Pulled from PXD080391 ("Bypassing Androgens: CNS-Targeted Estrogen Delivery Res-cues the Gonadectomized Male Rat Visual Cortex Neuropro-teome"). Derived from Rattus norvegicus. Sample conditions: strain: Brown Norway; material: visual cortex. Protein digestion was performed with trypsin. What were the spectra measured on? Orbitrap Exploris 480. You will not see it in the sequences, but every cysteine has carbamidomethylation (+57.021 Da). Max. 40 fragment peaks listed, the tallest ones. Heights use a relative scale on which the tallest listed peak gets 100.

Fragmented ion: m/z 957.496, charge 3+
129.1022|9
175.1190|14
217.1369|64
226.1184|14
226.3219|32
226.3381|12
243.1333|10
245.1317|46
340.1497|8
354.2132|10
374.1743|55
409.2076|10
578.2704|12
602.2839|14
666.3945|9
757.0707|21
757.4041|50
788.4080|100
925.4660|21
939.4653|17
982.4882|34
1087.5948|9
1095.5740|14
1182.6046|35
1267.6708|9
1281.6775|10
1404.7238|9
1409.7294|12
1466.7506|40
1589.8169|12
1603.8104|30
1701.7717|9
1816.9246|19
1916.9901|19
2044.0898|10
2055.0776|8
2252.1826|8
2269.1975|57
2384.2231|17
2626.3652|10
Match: MLEIDPQKVNVHGGAVSLGHPIGMSGAR (0.99)
Formula: C123H204N38O37S2
Share of listed intensity explained: 77%
Bond coverage: 17 of 27
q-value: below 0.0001
Neutral mass: 2869.466 Da
Order taken from the database: M1-L2, P6-Q7, K8-V9, N10-V11, G14-A15, P21-I22, G23-A27
Fragment assignments: 175.1190 -> y1, 217.1369 -> a2, 226.1184 -> internal PQ, 243.1333 -> internal LE, 245.1317 -> b2, 354.2132 -> internal PQK, 374.1743 -> b3, 578.2704 -> y6, 602.2839 -> b5, 666.3945 -> internal PQKVNV, 788.4080 -> y8, 925.4660 -> y9, 982.4882 -> y10, 1095.5740 -> y11, 1182.6046 -> y12, 1267.6708 -> b11, 1281.6775 -> y13, 1404.7238 -> b12, 1409.7294 -> y15, 1466.7506 -> y16, 1589.8169 -> b15, 1603.8104 -> y17, 1816.9246 -> y19, 2044.0898 -> y21, 2252.1826 -> y23-NH3, 2269.1975 -> y23, 2384.2231 -> y24, 2626.3652 -> y26